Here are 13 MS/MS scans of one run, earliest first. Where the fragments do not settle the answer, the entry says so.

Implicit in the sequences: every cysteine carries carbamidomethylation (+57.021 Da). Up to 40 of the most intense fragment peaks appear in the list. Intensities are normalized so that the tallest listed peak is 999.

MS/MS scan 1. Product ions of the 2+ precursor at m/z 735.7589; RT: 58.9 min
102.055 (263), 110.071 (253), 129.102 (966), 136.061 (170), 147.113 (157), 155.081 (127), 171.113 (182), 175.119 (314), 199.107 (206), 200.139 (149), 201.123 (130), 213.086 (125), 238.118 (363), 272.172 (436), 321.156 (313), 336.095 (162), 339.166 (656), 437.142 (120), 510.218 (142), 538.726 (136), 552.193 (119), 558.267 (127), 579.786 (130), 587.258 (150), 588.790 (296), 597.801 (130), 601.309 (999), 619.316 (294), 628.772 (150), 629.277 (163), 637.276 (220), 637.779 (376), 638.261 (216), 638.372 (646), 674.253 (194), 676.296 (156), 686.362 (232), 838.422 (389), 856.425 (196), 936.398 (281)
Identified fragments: 175.119: y1 | 272.172: y2 | 199.107: b2 | 437.142: b4 | 601.309: y5-98 | 936.398: y8-98 | 238.118: b3-18 | 339.166: b4-98 | 674.253: b7-98 | 171.113: a2 | 336.095: internal-PGT(+79.97)
Proposed peptide: TPGT(+79.97)PGT(+79.97)PS(+79.97)YPR
Conf.: 0.55
Close rivals: T(+79.97)PGTPGT(+79.97)PS(+79.97)YPR - 0.25
Positional isomers that this scan does not fully resolve.

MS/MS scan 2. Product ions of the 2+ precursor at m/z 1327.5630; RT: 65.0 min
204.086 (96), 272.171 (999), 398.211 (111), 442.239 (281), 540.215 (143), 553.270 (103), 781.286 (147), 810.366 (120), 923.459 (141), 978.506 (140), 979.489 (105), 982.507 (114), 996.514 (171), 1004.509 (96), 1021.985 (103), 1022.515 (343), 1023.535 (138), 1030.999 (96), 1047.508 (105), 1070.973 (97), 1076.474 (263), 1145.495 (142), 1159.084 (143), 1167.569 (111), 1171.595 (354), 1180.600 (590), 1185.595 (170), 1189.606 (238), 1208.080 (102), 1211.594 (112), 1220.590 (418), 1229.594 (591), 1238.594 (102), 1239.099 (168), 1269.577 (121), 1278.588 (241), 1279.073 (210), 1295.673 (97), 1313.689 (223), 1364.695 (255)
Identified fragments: 272.171: y2 | 540.215: y4 | 553.270: b5 | 810.366: b8 | 923.459: b9 | 1022.515: b10 | 1185.595: b11 | 1313.689: b12 | 442.239: y4-98 | 781.286: y7-98 | 1076.474: y10-98 | 1070.973: y19-98(2+) | 398.211: b4-18 | 1004.509: b10-18 | 1167.569: b11-18 | 1295.673: b12-18 | 1278.588: precursor-98(2+)
Proposed peptide: AKTDHGAEIVYKS(+79.97)PVVS(+79.97)GDTS(+79.97)PR
Conf.: 0.98
Close rivals: none close

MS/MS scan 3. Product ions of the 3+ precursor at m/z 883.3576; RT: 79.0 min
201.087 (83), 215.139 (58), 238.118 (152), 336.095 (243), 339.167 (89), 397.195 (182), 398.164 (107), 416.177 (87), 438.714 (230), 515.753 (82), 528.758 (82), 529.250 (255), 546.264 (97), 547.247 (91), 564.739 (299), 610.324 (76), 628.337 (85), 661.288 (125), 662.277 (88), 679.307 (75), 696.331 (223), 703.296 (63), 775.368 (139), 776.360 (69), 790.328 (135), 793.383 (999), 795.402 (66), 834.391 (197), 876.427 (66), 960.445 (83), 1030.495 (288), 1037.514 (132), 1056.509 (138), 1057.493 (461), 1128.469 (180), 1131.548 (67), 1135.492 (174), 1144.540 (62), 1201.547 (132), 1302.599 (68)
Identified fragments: 696.331: y6 | 793.383: y7 | 397.195: y7(2+) | 1128.469: y10 | 564.739: y10(2+) | 679.307: y6-17 | 775.368: y7-18 | 776.360: y7-17 | 876.427: y8-98 | 438.714: y8-98(2+) | 1030.495: y10-98 | 515.753: y10-98(2+) | 1131.548: y11-98 | 416.177: b5-98 | 215.139: internal-IT | 336.095: internal-T(+79.97)PG
Proposed peptide: SGTS(+79.97)TPTT(+79.97)PGSTAITPGT(+79.97)PPSYSSR
Conf.: 0.25
Close rivals: SGTST(+79.97)PT(+79.97)TPGSTAITPGT(+79.97)PPSYSSR - 0.15; S(+79.97)GTSTPT(+79.97)TPGSTAITPGT(+79.97)PPSYSSR - 0.10; SGTS(+79.97)TPTTPGS(+79.97)TAITPGT(+79.97)PPSYSSR - 0.10
Positional isomers that this scan does not fully resolve.

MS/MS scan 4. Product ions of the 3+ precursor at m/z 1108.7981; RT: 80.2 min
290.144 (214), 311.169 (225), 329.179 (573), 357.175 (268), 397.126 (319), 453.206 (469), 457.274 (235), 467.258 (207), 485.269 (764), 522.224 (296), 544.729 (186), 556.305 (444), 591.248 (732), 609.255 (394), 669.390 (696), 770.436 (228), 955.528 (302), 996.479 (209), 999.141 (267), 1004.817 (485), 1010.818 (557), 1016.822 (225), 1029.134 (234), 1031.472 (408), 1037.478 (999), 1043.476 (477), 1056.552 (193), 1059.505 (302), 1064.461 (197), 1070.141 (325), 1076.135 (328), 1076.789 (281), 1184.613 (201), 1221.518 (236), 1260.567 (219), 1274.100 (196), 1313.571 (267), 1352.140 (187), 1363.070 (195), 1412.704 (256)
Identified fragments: 290.144: y2 | 453.206: y3 | 329.179: b3 | 485.269: b5 | 556.305: b6 | 669.390: b7 | 770.436: b8 | 1056.552: b11 | 1184.613: b13 | 522.224: y4-98 | 609.255: y5-98 | 544.729: y9-98(2+) | 311.169: b3-18 | 467.258: b5-18 | 1260.567: b26-98(2+) | 457.274: a5 | 1076.135: precursor-98(3+) | 357.175: internal-AEGV
Proposed peptide: KAEGVALTNATGAVESTS(+79.97)QAGDRGS(+79.97)VSS(+79.97)YDR
Conf.: 0.25
Close rivals: KAEGVALTNATGAVES(+79.97)TSQAGDRGS(+79.97)VSS(+79.97)YDR - 0.25; KAEGVALTNATGAVEST(+79.97)SQAGDRGS(+79.97)VSS(+79.97)YDR - 0.10; KAEGVALTNATGAVES(+79.97)TS(+79.97)QAGDRGSVSS(+79.97)YDR - 0.05
Positional isomers that this scan does not fully resolve.

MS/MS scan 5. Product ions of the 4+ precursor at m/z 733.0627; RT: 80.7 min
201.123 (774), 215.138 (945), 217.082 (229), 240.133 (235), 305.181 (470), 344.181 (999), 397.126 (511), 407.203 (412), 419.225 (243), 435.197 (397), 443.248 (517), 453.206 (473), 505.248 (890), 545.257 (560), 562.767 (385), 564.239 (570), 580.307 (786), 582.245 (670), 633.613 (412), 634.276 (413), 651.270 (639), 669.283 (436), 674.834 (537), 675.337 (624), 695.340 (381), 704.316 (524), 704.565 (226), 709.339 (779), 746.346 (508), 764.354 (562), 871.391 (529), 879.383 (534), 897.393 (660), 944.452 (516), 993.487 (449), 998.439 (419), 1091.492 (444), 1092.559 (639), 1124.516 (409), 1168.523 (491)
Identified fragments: 305.181: y3 | 580.307: y5 | 419.225: y7(2+) | 505.248: y9(2+) | 1124.516: y10 | 562.767: y10(2+) | 695.340: y12(2+) | 217.082: b2 | 453.206: b4 | 582.245: b5 | 669.283: b6 | 897.393: b8 | 998.439: b9 | 435.197: b4-18 | 564.239: b5-18 | 651.270: b6-18 | 764.354: b7-18 | 879.383: b8-18 | 201.123: internal-SI
Proposed peptide: ESVHESIDTM(+15.99)S(+79.97)PMHKN(+0.98)GDKEFQTGK
Conf.: 0.90
Close rivals: none close

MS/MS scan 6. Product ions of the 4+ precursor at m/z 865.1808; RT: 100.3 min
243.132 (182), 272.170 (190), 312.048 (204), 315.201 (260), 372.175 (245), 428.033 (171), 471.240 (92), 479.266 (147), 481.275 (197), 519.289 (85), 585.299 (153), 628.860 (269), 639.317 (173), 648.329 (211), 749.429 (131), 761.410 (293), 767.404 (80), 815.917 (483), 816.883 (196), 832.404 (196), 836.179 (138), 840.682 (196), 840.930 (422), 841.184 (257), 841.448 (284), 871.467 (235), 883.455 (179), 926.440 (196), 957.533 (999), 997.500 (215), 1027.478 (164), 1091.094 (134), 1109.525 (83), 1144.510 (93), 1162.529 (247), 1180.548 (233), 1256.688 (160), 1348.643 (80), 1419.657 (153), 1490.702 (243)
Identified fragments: 315.201: y3 | 243.132: b2 | 372.175: b3 | 471.240: b4 | 1109.525: b10 | 1180.548: b11 | 1348.643: b13 | 1419.657: b14 | 1490.702: b15 | 481.275: y5-98 | 1256.688: y13-98 | 628.860: y13-98(2+) | 749.429: y16-98(2+) | 832.404: b7-18 | 1162.529: b11-18
Proposed peptide: EIEVLEHGDSAPAAAKENAVAPSPVRAPAPS(+79.97)PAK with an M+1 precursor
Conf.: 0.80
Close rivals: EIEVLEHGDSAPAAAKEN(+0.98)AVAPS(+79.97)PVRAPAPSPAK - 0.05

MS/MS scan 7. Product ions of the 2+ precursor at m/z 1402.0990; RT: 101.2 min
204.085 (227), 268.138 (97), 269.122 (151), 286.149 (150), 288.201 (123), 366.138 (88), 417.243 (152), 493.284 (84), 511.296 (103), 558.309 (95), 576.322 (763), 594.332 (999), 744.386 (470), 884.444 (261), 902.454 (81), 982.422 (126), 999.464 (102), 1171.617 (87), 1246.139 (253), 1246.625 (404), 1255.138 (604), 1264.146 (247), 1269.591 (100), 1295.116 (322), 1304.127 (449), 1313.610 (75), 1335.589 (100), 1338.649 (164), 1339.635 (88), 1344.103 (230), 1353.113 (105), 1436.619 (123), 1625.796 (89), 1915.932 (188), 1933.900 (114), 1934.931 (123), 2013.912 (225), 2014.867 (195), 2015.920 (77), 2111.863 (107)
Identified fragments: 288.201: y2 | 417.243: y3 | 744.386: y6 | 982.422: y8 | 1436.619: y12 | 2111.863: y18 | 286.149: b2 | 511.296: b4 | 884.444: y8-98 | 999.464: y9-98 | 1338.649: y12-98 | 2013.912: y18-98 | 268.138: b2-18 | 269.122: b2-17 | 493.284: b4-18 | 594.332: b5-98 | 1269.591: b11-98 | 1353.113: precursor-98(2+)
Proposed peptide: ERPKT(+79.97)PPSNLS(+79.97)PIEDAS(+79.97)PTEELR
Conf.: 0.80
Close rivals: ERPKT(+79.97)PPS(+79.97)NLSPIEDAS(+79.97)PTEELR - 0.05
Positional isomers that this scan does not fully resolve.

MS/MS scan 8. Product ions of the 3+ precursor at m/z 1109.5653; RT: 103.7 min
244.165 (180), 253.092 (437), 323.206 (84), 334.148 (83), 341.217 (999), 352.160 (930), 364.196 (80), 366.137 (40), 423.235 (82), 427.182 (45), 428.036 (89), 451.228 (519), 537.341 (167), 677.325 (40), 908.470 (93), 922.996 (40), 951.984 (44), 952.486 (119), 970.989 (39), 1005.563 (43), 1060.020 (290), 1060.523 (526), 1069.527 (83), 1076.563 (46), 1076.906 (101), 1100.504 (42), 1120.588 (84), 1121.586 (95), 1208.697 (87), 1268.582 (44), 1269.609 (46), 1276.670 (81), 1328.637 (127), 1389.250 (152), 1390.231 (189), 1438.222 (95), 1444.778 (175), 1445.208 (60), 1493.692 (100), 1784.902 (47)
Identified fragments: 244.165: y2 | 341.217: y3 | 537.341: y5 | 1005.563: y10 | 1120.588: y11 | 1438.222: y27(2+) | 253.092: b2 | 352.160: b3 | 451.228: b4 | 677.325: b6 | 323.206: y3-18 | 334.148: b3-18 | 1328.637: b12-98 | 423.235: a4 | 1076.563: precursor-98(3+) | 1076.906: precursor-98(3+) M+1 | 1121.586: y11 M+1
Proposed peptide: DHVVPEPLKN(+0.98)ES(+79.97)PVTSAPVKDQGPSVPVPPK with an M+1 precursor
Conf.: 0.85
Close rivals: none close

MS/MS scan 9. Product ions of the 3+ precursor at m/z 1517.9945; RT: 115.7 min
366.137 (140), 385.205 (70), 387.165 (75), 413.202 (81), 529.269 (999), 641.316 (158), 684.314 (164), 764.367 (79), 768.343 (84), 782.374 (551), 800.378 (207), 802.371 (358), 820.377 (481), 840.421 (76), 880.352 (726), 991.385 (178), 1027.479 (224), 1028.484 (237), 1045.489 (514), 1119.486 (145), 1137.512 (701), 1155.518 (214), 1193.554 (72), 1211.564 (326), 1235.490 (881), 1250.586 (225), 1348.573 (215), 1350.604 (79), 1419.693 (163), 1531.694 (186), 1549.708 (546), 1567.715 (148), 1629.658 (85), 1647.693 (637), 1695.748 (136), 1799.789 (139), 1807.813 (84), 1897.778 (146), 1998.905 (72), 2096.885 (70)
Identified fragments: 529.269: y4 | 880.352: y7 | 1235.490: y10 | 1348.573: y11 | 1647.693: y14 | 1897.778: y16 | 2096.885: y18 | 820.377: b7 | 1045.489: b9 | 782.374: y7-98 | 991.385: y8-18 | 1137.512: y10-98 | 1250.586: y11-98 | 1549.708: y14-98 | 1629.658: y14-18 | 1799.789: y16-98 | 1998.905: y18-98 | 387.165: b3-18 | 802.371: b7-18 | 1027.479: b9-18 | 1211.564: b11-98 | 413.202: internal-PSDL | 1028.484: b9-18 M+1
Proposed peptide: EFQTGKEPQPS(+79.97)PPAQETGYSTLAQSYPSDLPEEPSS(+79.97)PQER with an M+2 precursor
Conf.: 0.65
Close rivals: EFQTGKEPQPS(+79.97)PPAQETGYSTLAQSYPSDLPEEPS(+79.97)SPQER with an M+2 precursor - 0.10; EFQTGKEPQPSPPAQETGYS(+79.97)TLAQSYPSDLPEEPSS(+79.97)PQER with an M+2 precursor - 0.05
Positional isomers that this scan does not fully resolve.

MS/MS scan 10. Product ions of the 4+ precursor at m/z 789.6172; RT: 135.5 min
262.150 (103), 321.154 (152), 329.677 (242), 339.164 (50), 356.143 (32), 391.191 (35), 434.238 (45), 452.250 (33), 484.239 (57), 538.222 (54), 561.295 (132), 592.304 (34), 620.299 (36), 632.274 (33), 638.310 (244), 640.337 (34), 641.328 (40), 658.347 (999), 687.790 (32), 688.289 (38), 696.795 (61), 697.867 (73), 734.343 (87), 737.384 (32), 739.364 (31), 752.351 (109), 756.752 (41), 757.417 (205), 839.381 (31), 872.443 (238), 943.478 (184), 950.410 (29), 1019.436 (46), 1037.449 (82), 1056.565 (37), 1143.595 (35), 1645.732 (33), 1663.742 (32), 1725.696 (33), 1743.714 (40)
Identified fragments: 262.150: y2 | 391.191: y3 | 561.295: y5 | 658.347: y6 | 329.677: y6(2+) | 757.417: y7 | 872.443: y8 | 943.478: y9 | 1056.565: y10 | 1143.595: y11 | 697.867: y14(2+) | 538.222: b5 | 640.337: y6-18 | 641.328: y6-17 | 734.343: b7-98 | 950.410: b9-98 | 1037.449: b10-98 | 632.274: b12-98(2+) | 696.795: b13-98(2+) | 1663.742: b16-98 | 1743.714: b16-18 | 339.164: internal-PGPS | 356.143: internal-PEE | 452.250: internal-PGPSL | 484.239: internal-PSLAD
Proposed peptide: EN(+0.98)GHVT(+79.97)ISESPEELGTPGPSLADVPGLESR
Conf.: 0.90
Close rivals: none close

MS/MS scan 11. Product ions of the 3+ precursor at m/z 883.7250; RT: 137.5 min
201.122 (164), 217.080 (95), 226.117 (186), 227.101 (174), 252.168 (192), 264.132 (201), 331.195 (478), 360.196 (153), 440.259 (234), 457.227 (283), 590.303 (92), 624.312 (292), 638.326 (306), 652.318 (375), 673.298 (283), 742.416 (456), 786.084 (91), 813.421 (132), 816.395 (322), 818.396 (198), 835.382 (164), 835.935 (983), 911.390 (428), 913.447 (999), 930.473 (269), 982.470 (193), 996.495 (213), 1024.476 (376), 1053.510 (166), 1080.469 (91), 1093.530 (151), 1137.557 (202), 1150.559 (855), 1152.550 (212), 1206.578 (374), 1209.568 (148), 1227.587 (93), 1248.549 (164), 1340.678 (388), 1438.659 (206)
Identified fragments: 360.196: y3 | 590.303: y5 | 816.395: y7 | 913.447: y8 | 457.227: y8(2+) | 673.298: y12(2+) | 911.390: b7 | 1024.476: b8 | 1137.557: b9 | 982.470: y9-98 | 1053.510: y10-98 | 1150.559: y11-98 | 624.312: y12-98(2+) | 440.259: b4-98 | 813.421: b7-98 | 1206.578: b10-98 | 652.318: b11-98(2+) | 227.101: internal-PE
Proposed peptide: LTRS(+79.97)PFEIIS(+79.97)PPAS(+79.97)PPEMVGQR
Conf.: 0.90
Close rivals: LT(+79.97)RSPFEIIS(+79.97)PPAS(+79.97)PPEMVGQR - 0.10
Positional isomers that this scan does not fully resolve.

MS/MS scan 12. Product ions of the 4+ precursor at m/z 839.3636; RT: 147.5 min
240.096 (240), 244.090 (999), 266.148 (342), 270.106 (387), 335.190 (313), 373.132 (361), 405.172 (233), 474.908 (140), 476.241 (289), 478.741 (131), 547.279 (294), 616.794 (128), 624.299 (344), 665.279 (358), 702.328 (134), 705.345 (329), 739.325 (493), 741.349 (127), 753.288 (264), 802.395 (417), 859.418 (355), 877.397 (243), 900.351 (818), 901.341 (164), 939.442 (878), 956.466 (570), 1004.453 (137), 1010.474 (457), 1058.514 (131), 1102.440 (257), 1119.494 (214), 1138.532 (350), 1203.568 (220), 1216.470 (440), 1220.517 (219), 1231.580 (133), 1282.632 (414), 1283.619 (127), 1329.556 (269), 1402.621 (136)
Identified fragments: 335.190: y3 | 624.299: y6 | 739.325: y7 | 939.442: y9 | 1010.474: y10 | 1138.532: y11 | 244.090: b2 | 373.132: b3
Proposed peptide: DQEPTTDMSKQDS(+79.97)FPVSLEQAVTDSAMTSK with an M+1 precursor
Conf.: 0.25
Close rivals: DQEPTTDMS(+79.97)KQDSFPVSLEQAVTDSAMTSK with an M+1 precursor - 0.25; DQEPTTDMSKQDSFPVS(+79.97)LEQAVTDSAMTSK with an M+1 precursor - 0.15; DQEPTT(+79.97)DMSKQDSFPVSLEQAVTDSAMTSK with an M+1 precursor - 0.10
Positional isomers that this scan does not fully resolve.

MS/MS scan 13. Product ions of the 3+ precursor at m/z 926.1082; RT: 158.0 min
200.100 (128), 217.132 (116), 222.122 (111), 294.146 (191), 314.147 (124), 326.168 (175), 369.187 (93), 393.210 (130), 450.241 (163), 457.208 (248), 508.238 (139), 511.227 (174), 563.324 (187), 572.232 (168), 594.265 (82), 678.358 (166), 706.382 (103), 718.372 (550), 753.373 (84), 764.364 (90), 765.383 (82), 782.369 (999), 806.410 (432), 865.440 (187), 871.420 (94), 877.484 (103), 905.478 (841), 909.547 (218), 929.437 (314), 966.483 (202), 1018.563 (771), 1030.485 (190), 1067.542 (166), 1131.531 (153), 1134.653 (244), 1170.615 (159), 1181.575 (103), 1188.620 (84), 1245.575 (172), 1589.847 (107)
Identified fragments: 294.146: y2 | 457.208: y3 | 572.232: y4 | 782.369: y6 | 929.437: y7 | 1030.485: y8 | 1131.531: y9 | 1245.575: y10 | 200.100: b2 | 450.241: b4 | 563.324: b5 | 678.358: b6 | 806.410: b7 | 905.478: b8 | 1018.563: b9 | 393.210: y3-64 | 508.238: y4-64 | 718.372: y6-64 | 764.364: y6-18 | 865.440: y7-64 | 966.483: y8-64 | 1181.575: y10-64 | 1188.620: b11-98 | 877.484: a8 | 326.168: internal-PLD
Proposed peptide: AQLHLDQVLTS(+79.97)PFNTTFPLDYM(+15.99)K with an M+1 precursor
Conf.: 0.70
Close rivals: AQIHLDQVITS(+79.97)PFNTTFPLDYM(+15.99)K with an M+1 precursor - 0.25; AQLHLDQVLT(+79.97)SPFNTTFPLDYM(+15.99)K with an M+1 precursor - 0.05

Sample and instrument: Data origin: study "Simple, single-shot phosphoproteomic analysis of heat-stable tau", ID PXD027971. Species in the dataset: Macaca mulatta and Rattus norvegicus. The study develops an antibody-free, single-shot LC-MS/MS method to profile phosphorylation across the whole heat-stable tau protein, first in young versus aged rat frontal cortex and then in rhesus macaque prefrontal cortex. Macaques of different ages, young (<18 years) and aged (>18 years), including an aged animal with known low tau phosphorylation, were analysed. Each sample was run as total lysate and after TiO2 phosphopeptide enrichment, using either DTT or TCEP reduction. Sample conditions: material: dorsolateral prefrontal cortex; time: 25.3 years of age; age group: aged; extract: heat-stable fraction, TiO2 phosphopeptide enrichment. The peptides result from digestion with trypsin. Data were collected on Q Exactive.